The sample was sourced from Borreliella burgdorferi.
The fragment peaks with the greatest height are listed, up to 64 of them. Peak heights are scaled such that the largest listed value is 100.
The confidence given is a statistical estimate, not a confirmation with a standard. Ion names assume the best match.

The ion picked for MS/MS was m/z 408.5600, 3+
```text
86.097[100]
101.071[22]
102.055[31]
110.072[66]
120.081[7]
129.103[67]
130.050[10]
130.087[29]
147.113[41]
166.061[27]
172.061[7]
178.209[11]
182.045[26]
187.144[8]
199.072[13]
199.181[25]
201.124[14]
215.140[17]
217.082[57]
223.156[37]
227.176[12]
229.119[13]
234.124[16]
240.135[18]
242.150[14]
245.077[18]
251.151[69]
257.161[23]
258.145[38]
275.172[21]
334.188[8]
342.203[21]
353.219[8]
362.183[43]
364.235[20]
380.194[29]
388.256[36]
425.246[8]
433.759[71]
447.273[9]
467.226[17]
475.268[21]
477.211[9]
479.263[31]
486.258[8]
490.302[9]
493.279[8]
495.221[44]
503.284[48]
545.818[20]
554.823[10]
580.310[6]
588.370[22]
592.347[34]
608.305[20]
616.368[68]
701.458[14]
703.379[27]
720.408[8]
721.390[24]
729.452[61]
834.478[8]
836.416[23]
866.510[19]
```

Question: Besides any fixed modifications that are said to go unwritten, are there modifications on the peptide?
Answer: Yes, deamidation on N1.

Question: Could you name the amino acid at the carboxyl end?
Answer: The residue is lysine (K).

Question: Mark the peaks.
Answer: 147.113 (y1+ +K) | 275.172 (y2+ +Q) | 388.256 (y3+ +L) | 503.284 (y4+ +D) | 616.368 (y5+ +L) | 729.452 (y6+ +I) | 866.510 (y7+ +H) | 433.759 (y7++) | 490.302 (y8++ +I) | 554.823 (y9++ +E) | 245.077 (b2+ +N(+0.98)E) | 495.221 (b4+ +IH) | 608.305 (b5+ +I) | 721.390 (b6+ +L) | 836.416 (b7+ +D) | 129.103 (y1-H2O+) | 130.087 (y1-NH3+) | 257.161 (y2-H2O+) | 258.145 (y2-NH3+) | 486.258 (y4-NH3+) | 425.246 (y7-NH3++) | 545.818 (y9-H2O++) | 477.211 (b4-H2O+) | 703.379 (b6-H2O+) | 217.082 (a2+) | 467.226 (a4+) | 580.310 (a5+) | 199.181 (internal IL-CO) | 201.124 (internal LD-CO) | 223.156 (internal IH-CO) | 227.176 (internal IL) | 229.119 (internal LD) | 242.150 (internal LQ) | 251.151 (internal IH) | 342.203 (internal ILD) | 362.183 (internal EIH-H2O) | 364.235 (internal IHI) | 380.194 (internal EIH) | 479.263 (internal HILD) | 493.279 (internal EIHI) | 86.097 (L/I immonium) | 101.071 (Q immonium) | 102.055 (E immonium) | 110.072 (H immonium)

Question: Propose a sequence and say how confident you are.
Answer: N(+0.98)EIHILDLQK
Confidence in the match: near certain, 99%

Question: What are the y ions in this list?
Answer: y1, y2, y3, y4, y5, y6, y7, y8 and y9.

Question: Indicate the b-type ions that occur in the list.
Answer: b2, b4, b5, b6 and b7.